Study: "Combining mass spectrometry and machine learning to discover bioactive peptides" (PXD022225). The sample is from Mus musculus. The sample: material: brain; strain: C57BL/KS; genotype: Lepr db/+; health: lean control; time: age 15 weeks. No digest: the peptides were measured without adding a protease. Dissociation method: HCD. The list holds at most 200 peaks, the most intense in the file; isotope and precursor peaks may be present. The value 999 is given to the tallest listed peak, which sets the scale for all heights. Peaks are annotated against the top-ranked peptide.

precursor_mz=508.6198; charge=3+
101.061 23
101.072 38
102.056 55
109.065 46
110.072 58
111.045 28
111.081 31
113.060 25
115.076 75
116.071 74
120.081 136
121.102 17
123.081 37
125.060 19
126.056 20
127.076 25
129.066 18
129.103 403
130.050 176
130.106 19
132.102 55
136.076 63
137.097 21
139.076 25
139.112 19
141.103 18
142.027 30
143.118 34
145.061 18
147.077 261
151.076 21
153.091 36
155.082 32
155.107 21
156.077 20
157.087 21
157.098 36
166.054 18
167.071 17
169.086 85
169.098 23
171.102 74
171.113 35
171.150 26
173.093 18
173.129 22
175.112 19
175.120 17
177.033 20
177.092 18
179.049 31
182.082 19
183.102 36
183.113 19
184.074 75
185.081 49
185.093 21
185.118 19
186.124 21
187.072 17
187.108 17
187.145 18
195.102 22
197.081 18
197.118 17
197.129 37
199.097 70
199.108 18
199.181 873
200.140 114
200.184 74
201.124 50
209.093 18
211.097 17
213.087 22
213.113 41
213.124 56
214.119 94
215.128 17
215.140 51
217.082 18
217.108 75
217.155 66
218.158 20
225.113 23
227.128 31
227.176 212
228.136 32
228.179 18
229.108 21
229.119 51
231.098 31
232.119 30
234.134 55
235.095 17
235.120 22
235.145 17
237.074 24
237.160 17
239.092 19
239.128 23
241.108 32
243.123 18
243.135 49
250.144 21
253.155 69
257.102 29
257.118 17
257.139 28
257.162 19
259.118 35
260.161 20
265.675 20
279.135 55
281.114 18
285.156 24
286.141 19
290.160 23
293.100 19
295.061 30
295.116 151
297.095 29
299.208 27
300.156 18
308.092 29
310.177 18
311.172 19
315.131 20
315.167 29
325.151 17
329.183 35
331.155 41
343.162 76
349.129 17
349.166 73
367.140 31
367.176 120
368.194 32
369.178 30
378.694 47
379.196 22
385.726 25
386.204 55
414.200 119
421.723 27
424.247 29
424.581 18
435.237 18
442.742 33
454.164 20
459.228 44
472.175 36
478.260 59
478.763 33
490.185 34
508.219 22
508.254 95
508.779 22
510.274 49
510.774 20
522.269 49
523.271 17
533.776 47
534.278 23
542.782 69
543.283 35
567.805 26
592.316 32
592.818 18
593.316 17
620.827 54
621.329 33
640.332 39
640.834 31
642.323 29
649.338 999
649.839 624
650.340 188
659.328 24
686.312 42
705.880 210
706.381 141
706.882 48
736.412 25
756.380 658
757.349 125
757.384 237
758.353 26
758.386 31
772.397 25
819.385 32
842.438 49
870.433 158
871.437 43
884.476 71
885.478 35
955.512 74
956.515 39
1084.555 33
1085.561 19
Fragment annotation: 182.082 y(1) | 279.135 y(2) | 435.237 y(3) | 522.269 y(4) | 659.328 y(5) | 756.380 y(6) | 378.694 y(6)^2 | 884.476 y(7) | 442.742 y(7)^2 | 955.512 y(8) | 478.260 y(8)^2 | 1084.555 y(9) | 542.782 y(9)^2 | 592.316 y(10)^2 | 620.827 y(11)^2 | 649.338 y(12)^2 | 705.880 y(13)^2 | 227.176 b(2) | 533.776 y(9)-H2O^2 | 640.332 y(12)-H2O^2 | 199.181 a(2) | 129.103 int. GV-CO | 143.118 int. IG-CO | 157.098 int. GV | 171.113 int. IG | 200.140 int. AK | 201.124 int. VE-CO | 214.119 int. GGV | 228.136 int. IGG | 229.119 int. VE | 235.120 int. PH | 286.141 int. GVE | 300.156 int. VEA | 311.172 int. EAK-H2O | 329.183 int. EAK | 343.162 int. GGVE | 102.056 immonium E | 110.072 immonium H | 136.076 immonium Y | 130.106 int. GV-CO isotope | 200.184 a(2) isotope | 228.179 b(2) isotope | 379.196 y(6)^2 isotope | 478.763 y(8)^2 isotope | 523.271 y(4) isotope | 534.278 y(9)-H2O^2 isotope | 543.283 y(9)^2 isotope | 592.818 y(10)^2 isotope | 593.316 y(10)^2 2nd isotope | 621.329 y(11)^2 isotope | 640.834 y(12)-H2O^2 isotope | 649.839 y(12)^2 isotope | 650.340 y(12)^2 2nd isotope | 706.381 y(13)^2 isotope | 706.882 y(13)^2 2nd isotope | 757.384 y(6) isotope | 758.386 y(6) 2nd isotope | 885.478 y(7) isotope | 956.515 y(8) isotope | 1085.561 y(9) isotope
Suggested sequence: IIGGVEAKPHSRPY (prob. 0.99)
PTMs: none | Elemental formula: C69H110N20O19 | Calculated mass: 1522.8256 Da | Mass error: +7.8 ppm | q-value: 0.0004 | Protein match: Mast cell protease 2 (Mcpt2, P15119) | Residues whose order the peaks leave open: none